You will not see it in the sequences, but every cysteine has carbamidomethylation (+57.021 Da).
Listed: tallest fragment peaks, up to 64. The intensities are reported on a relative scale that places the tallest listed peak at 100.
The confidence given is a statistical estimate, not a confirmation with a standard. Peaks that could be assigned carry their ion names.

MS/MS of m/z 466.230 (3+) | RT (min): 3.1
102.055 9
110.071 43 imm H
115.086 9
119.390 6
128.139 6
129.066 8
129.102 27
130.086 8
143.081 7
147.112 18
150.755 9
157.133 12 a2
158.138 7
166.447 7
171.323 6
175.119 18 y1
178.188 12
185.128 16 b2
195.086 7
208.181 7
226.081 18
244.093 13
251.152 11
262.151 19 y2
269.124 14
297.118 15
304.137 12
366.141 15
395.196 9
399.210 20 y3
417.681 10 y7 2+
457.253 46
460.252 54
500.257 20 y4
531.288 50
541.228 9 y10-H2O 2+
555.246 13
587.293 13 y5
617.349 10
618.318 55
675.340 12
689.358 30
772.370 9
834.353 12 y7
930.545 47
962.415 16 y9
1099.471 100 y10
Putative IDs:
  LALHGASCSTHSR (99%)
Modifications: only the fixed ones
Chemical formula: C56H93N21O19S
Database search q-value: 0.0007
Precursor neutral mass: 1395.668 Da
Residues the ladder does not order: L1-A2, G5-A6, S7-C8

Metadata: Conditions of this sample: material: cells. Digestion enzyme: trypsin. Tandem mass spectra were obtained on Orbitrap Fusion Lumos.